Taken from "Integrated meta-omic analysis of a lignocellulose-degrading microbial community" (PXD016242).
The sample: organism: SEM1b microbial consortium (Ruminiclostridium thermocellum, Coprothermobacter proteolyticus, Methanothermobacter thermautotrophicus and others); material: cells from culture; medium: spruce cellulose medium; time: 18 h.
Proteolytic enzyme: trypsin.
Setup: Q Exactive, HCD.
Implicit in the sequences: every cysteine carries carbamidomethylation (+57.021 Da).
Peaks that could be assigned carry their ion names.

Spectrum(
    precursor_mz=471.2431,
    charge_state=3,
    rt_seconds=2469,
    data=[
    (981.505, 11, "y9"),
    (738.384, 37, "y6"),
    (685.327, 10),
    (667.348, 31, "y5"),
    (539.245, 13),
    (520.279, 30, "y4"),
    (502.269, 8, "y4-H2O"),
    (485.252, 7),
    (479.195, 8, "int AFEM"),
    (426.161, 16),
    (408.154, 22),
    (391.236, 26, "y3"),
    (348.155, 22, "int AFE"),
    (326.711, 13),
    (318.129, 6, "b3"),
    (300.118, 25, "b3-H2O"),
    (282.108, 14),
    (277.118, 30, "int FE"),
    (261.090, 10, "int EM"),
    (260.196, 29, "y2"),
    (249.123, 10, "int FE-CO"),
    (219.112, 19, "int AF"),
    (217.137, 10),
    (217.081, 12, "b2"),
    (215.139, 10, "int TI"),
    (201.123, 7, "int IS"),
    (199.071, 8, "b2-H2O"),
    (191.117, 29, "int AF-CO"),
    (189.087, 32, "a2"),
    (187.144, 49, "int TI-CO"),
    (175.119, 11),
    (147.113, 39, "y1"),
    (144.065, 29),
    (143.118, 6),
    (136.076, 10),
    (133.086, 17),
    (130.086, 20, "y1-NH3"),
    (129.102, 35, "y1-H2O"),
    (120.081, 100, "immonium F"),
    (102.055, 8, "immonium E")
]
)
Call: DTTISGVAFEMLK, 99%
Monoisotopic mass: 1410.7065 Da
Backbone bonds with an ion: 9 of 12
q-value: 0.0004
Source protein: Putative Zn-dependent protease (Cst_c15280, L7VK57)
Protein positions: 406-418
Protein's organism: Thermoclostridium stercorarium
Neutral mass: 1410.707 Da
Order not fixed by the main ion series: D1-T2, S5-V7